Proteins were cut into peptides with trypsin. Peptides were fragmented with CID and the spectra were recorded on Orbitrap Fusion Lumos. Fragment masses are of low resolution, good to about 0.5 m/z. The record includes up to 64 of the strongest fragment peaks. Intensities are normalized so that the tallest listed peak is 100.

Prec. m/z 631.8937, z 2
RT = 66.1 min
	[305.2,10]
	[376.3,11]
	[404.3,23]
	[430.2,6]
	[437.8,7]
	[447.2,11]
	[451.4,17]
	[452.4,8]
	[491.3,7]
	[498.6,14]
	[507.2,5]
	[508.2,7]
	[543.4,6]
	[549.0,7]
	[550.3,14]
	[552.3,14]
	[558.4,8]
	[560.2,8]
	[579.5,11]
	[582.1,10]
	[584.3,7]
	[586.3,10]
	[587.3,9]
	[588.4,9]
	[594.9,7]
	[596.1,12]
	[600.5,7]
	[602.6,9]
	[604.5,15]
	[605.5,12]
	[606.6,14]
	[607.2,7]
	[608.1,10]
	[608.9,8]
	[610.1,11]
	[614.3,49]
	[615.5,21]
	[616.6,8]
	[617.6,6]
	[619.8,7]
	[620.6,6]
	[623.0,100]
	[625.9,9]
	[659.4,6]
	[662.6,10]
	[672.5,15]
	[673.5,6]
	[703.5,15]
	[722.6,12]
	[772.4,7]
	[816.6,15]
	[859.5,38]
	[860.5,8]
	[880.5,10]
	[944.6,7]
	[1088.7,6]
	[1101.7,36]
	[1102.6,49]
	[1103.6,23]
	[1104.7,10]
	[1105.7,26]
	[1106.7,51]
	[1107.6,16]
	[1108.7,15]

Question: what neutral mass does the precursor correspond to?
The m/z less the proton mass (1.00728), all multiplied by 2, is 1261.773 Da.

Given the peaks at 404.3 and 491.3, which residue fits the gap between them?
Here the gap is 87.0, a match for serine (S) with its residue mass of 87.0.

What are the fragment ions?
376.3 -> a1 | 404.3 -> b1 | 447.2 -> y5 | 491.3 -> b2 | 543.4 -> y6-17 | 560.2 -> y6 | 604.5 -> b3 | 623.0 -> precursor-18^2+ | 659.4 -> y7 | 703.5 -> b4 | 772.4 -> y8 | 816.6 -> b5 | 859.5 -> y9 | 860.5 -> y9 iso1 | 944.6 -> b7 | 1088.7 -> b9

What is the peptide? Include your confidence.
1. [+304.2071]-VSLVLGAGSR (99%)